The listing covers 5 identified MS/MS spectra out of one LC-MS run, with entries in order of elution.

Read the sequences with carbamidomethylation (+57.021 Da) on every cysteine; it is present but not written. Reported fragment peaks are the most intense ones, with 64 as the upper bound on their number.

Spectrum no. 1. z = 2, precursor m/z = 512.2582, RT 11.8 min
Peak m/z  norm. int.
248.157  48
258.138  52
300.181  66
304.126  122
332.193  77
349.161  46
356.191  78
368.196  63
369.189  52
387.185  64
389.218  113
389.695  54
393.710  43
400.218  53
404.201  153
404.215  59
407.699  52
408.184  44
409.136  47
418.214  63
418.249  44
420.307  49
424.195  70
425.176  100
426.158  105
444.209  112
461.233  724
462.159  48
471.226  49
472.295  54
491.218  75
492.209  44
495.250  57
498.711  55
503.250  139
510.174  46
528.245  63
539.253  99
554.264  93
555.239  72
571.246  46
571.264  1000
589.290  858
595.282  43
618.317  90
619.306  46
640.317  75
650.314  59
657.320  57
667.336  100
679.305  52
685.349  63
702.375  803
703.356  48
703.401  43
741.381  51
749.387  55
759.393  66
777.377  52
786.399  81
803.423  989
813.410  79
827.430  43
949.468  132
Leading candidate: GYTLQGQEK
Posterior probability: 99%
PTMs: none
Peak identities: 304.126 is b3-H2O | 387.185 is y3-NH3 | 400.218 is internal-TLQG | 404.215 is y3 | 444.209 is y4-NH3 | 461.233 is y4 | 503.250 is precursor-H2O++ | 589.290 is y5 | 685.349 is y6-NH3 | 702.375 is y6 | 786.399 is y7-NH3 | 803.423 is y7 | 949.468 is y8-NH3

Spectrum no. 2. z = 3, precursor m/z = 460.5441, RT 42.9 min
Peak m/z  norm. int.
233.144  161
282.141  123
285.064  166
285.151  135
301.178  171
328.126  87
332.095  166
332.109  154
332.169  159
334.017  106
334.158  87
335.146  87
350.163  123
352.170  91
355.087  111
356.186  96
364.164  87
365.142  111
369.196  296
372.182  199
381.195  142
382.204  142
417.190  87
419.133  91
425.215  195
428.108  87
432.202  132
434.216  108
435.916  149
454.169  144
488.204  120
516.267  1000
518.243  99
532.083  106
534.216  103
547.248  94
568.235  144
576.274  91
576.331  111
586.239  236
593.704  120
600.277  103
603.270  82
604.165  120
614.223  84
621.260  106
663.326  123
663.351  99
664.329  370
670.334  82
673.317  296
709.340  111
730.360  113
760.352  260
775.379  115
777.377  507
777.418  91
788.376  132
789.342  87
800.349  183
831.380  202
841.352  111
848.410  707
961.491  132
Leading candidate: SCGNLANFFHGR
Posterior probability: 99%
PTMs: only the fixed ones
Peak identities: 285.151 is internal-GNL | 332.169 is y5++ | 352.170 is y3-NH3 | 369.196 is y3 | 419.133 is b4 | 432.202 is internal-FFH | 516.267 is y4 | 603.270 is b11++ | 663.326 is y5 | 760.352 is y6-NH3 | 777.377 is y6 | 831.380 is y7-NH3 | 848.410 is y7 | 961.491 is y8

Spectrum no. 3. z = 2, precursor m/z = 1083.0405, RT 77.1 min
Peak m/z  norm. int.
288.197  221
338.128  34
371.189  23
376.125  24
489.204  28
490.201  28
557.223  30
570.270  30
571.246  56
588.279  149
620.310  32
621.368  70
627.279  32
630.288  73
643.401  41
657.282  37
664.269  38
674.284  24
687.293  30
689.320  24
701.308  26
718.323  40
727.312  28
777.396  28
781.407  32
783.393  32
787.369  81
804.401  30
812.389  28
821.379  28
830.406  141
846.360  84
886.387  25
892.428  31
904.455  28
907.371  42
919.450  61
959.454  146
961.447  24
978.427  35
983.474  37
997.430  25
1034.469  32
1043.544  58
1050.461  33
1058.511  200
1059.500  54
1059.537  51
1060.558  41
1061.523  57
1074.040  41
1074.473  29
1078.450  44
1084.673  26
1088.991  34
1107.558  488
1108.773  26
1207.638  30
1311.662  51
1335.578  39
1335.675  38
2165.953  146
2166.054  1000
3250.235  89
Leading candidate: ISCQVEIEVPQTCSFVLR
Posterior probability: 90%
PTMs: only the fixed ones
Peak identities: 376.125 is internal-SCQ | 489.204 is b4 | 570.270 is b5-H2O | 571.246 is b5-NH3 | 588.279 is b5 | 621.368 is y5 | 781.407 is y6 | 812.389 is b7-H2O | 830.406 is b7 | 959.454 is b8 | 1058.511 is b9 | 1074.040 is precursor-H2O++ | 1107.558 is y9 | 1335.675 is y11

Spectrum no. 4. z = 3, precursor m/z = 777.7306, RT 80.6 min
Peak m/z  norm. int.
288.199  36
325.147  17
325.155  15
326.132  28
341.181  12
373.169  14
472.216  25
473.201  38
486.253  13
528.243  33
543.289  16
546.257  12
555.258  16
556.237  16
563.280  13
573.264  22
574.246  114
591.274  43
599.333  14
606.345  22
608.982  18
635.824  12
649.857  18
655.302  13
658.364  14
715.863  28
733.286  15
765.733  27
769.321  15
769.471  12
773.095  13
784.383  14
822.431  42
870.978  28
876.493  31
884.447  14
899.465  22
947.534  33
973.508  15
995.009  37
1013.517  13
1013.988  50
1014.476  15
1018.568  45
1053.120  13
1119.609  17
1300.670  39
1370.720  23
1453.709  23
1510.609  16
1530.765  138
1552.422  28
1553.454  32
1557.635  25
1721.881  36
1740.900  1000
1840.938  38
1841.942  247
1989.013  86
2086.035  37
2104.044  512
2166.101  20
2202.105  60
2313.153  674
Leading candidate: QVDFTPLTEALSNCVRPDIR
Posterior probability: 90%
PTMs: only the fixed ones
Peak identities: 288.199 is y2 | 325.147 is b3-H2O | 326.132 is b3-NH3 | 472.216 is b4-H2O | 473.201 is b4-NH3 | 563.280 is a5 | 573.264 is b5-H2O | 574.246 is b5-NH3 | 591.274 is b5 | 784.383 is b7-NH3 | 822.431 is y14++ | 884.447 is b8-H2O | 995.009 is y17++ | 1014.476 is b9-NH3 | 1300.670 is y11 | 1530.765 is y13 | 1740.900 is y15 | 1841.942 is y16 | 1989.013 is y17 | 2086.035 is y18-H2O | 2104.044 is y18
Apparently also in the isolation window: DKEILSQSVTLTAANNFQILK/3 at m/z 778.43, with 373.169 is b3 | 486.253 is b4 | 599.333 is b5 | 876.493 is y7 | 1018.568 is y9 | 1119.609 is y10

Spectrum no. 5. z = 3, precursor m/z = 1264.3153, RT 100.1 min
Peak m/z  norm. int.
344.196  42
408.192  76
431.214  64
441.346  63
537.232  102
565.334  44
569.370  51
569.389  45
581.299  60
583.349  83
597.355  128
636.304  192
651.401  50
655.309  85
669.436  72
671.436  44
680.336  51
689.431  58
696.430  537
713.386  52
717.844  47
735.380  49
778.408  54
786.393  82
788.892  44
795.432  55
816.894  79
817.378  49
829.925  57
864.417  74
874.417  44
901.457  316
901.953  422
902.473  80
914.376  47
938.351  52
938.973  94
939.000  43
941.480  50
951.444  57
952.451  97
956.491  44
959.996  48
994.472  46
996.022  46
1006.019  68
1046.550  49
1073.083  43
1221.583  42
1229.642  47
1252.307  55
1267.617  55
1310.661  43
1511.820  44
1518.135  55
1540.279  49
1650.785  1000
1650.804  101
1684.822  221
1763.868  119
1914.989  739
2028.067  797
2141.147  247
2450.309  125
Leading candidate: VQILELPYNGDDITMVLILPTEGTTLSEVVENM(ox)K
Posterior probability: 90%
PTMs: oxidation on M33
Peak identities: 408.192 is y3 | 431.214 is internal-TLSE | 537.232 is y4 | 565.334 is b5-H2O | 583.349 is b5 | 636.304 is y5 | 696.430 is b6 | 717.844 is y13-H2O++ | 735.380 is y6 | 816.894 is y15-H2O++ | 817.378 is y15-NH3++ | 864.417 is y7 | 938.973 is y17++ | 951.444 is y8 | 1650.785 is y15 | 1684.822 is b15-H2O | 1763.868 is y16 | 1914.989 is b17 | 2028.067 is b18 | 2141.147 is b19 | 2450.309 is b22-H2O

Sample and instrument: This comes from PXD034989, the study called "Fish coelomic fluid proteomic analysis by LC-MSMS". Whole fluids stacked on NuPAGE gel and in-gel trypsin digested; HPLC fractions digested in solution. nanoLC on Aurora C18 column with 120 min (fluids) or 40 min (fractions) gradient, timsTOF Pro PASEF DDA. The digesting enzyme was trypsin. Instrument used: timsTOF Pro.